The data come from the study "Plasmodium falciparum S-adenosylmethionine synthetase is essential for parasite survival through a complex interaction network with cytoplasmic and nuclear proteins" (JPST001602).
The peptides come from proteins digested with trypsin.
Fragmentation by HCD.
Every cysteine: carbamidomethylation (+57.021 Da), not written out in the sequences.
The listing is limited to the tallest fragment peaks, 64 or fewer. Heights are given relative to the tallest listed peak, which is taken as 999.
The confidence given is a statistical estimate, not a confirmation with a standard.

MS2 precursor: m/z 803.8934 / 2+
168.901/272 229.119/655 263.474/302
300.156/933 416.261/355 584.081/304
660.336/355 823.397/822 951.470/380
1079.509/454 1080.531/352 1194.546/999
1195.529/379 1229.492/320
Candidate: IDALDQQYEDQLR
Assignment confidence: 0.99
Mods: none
Formula: C68H107N19O26
Mass error: +5.5 ppm
Bonds covered: 8 of 12
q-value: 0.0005
Precursor neutral mass: 1605.772 Da
Fragment ions: y9+ 1194.546 | b3+ 300.156 | y6+ 823.397 | b2+ 229.119 | y8+ 1079.509 | y7+ 951.470 | y5+ 660.336 | y3+ 416.261